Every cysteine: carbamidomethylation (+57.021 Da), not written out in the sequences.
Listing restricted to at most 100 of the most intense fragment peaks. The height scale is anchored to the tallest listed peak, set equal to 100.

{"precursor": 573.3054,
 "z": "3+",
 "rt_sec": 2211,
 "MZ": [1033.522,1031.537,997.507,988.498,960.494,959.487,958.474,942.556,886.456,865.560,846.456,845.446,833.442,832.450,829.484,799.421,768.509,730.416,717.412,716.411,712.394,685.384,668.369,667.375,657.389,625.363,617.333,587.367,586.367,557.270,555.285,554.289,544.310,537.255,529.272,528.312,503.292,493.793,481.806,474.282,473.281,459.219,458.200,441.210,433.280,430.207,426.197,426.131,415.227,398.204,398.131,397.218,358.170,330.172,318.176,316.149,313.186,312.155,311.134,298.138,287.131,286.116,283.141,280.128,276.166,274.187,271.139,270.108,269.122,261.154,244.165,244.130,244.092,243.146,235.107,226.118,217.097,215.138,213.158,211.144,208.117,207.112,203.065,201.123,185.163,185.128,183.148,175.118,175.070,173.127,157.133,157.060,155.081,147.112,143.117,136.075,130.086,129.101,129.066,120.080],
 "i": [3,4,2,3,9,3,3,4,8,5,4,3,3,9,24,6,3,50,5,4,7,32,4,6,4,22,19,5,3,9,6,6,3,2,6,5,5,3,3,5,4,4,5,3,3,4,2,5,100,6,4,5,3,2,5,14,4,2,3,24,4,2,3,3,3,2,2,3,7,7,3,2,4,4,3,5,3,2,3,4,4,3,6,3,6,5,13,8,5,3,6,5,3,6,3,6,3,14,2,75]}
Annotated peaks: 120.080: imm F, 129.101: y1-H2O, 130.086: y1-NH3, 147.112: y1, 155.081: int. PG, 157.060: int. SS-H2O, 175.070: int. SS, 183.148: int. PI-CO, 207.112: int. FS-CO, 208.117: y4 2+, 211.144: int. PI, 215.138: int. TI, 217.097: int. FS-H2O, 226.118: b2-NH3, 235.107: int. FS, 243.146: b2, 244.130: y2-NH3, 261.154: y2, 269.122: int. PGN, 313.186: y6 2+, 318.176: y3, 330.172: a3, 358.170: b3, 397.218: y4-H2O, 398.204: y4-NH3, 415.227: y4, 441.210: b4-H2O, 459.219: b4, 528.312: y5, 554.289: b5-H2O, 625.363: y6, 657.389: a6, 667.375: b6-H2O, 685.384: b6, 712.394: y7, 799.421: y8, 832.450: b7, 886.456: y9, 988.498: b9-H2O, 1033.522: y10
Peptide: KNDTIIFSSSPIPGNK (0.99)
Calculated mass: 1716.9046 Da; Bonds covered: 13 of 15; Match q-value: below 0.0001; Measured neutral mass: 1716.894 Da

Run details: The protease used was trypsin. The instrument in this experiment was Orbitrap Exploris 480; ions were fragmented by HCD.